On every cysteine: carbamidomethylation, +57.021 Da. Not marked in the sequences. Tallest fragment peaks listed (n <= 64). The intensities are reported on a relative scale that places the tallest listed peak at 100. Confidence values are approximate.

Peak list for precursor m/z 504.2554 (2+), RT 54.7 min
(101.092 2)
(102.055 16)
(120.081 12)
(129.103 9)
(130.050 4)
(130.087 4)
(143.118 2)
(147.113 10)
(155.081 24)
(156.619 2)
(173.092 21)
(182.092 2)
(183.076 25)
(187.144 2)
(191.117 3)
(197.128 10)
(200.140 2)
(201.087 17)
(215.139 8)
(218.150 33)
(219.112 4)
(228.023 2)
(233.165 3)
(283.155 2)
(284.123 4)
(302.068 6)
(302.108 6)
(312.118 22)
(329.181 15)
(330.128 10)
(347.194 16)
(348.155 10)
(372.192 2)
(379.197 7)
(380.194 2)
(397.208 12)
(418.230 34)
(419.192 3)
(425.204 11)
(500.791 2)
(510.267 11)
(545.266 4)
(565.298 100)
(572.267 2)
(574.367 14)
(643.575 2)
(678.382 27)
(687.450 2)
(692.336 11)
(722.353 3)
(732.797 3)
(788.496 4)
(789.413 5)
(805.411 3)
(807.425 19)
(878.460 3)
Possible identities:
  EAEIFAEAK	0.99
PTMs: none
Theoretical neutral mass: 1006.4971 Da
Precursor mass error: -0.9 ppm
Protein's organism: Liquorilactobacillus hordei
Peaks accounted for:
ion	m/z
y5	565.298
y4	418.230
y2	218.150
y6	678.382
b2-H2O	183.076
b3-H2O	312.118
a2	173.092
y7	807.425
b2	201.087
a1	102.055
y3	347.194
y3-H2O	329.181
imm(F)	120.081
b4-H2O	425.204
FAE internal	348.155
b3	330.128
y1	147.113
y1-H2O	129.103
y7-H2O	789.413
FA internal	219.112
y1-NH3	130.087
FAEA internal	419.192
FA-CO internal	191.117
y8	878.460
y2-H2O	200.140
y5++	283.155
b5-H2O	572.267

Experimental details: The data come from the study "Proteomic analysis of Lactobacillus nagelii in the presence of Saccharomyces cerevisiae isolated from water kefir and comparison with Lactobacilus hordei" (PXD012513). Sample details: organism: Liquorilactobacillus hordei; strain: TMW 1.1822; material: whole culture cells; treatment: none (single culture); time: 10 hour; medium: water kefir medium. The proteins had been digested by trypsin. The spectra come from Q Exactive HF, and fragmentation was by HCD.